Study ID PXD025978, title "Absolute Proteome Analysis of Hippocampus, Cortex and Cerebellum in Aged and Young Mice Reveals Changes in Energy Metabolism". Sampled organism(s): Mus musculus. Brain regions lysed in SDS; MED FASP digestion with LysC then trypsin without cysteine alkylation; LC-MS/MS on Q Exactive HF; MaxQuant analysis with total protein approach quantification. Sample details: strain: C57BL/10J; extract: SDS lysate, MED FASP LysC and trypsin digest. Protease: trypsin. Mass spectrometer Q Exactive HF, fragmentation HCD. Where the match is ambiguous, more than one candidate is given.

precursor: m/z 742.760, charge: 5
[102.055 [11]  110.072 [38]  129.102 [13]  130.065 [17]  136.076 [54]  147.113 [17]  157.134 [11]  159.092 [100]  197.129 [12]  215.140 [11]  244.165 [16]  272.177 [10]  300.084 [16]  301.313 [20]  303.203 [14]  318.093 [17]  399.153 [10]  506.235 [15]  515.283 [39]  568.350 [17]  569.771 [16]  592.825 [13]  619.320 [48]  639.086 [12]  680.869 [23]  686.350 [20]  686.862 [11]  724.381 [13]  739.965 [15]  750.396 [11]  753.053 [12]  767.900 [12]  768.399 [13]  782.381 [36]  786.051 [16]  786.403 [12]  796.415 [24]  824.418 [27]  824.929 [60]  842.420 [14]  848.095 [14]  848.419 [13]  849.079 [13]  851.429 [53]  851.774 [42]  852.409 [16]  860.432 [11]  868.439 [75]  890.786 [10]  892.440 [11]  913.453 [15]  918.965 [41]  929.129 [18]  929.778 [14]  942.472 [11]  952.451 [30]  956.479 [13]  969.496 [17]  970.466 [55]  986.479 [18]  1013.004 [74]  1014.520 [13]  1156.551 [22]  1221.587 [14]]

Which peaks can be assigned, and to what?
y1 147.11 | y3 303.20 | y5 515.28 | y13^2 680.87 | y14^2 724.38 | y15^2 767.90 | y16^2 796.42 | y17^2 824.93 | y18^2 868.44 | y19^2 918.97 | y20^2 969.50 | y21^2 1013.00 | b4 506.24 | b5 619.32 | b6 782.38 | b8 970.47 | b9 1156.55 | y1-H2O 129.10 | b8-H2O 952.45 | b9-H2O^2 569.77 | a8 942.47 | internal LT-H2O 197.13 | internal LT 215.14 | internal DDS-H2O 300.08 | internal DDS 318.09 | imm. H 110.07 | imm. Y 136.08 | imm. W 159.09 | y15^2 M+1 768.40

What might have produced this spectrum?
RDSFLYSTWLDDSVSTTSGGSSPGLTRSPHPDVGK, 99%

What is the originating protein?
Rap1 GTPase-activating protein 1 (Rap1gap, A2ALS5), residues 604 to 638.